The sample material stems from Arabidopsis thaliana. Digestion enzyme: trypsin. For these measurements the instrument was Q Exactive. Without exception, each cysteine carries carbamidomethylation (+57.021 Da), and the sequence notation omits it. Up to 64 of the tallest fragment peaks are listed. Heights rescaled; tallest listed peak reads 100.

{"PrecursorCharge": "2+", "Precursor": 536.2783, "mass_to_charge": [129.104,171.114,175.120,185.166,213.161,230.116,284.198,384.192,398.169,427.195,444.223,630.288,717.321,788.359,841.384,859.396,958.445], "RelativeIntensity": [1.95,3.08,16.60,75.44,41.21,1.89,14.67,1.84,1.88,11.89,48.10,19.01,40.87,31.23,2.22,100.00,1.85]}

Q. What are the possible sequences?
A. LVAASGEPGDR, 99%

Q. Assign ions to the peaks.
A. 171.114 (internal-VA); 175.120 (y1); 185.166 (a2); 213.161 (b2); 230.116 (internal-AAS); 284.198 (b3); 427.195 (y4-NH3); 444.223 (y4); 630.288 (y6); 717.321 (y7); 788.359 (y8); 841.384 (y9-H2O); 859.396 (y9)

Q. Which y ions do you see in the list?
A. y1, y4, y6, y7, y8 and y9.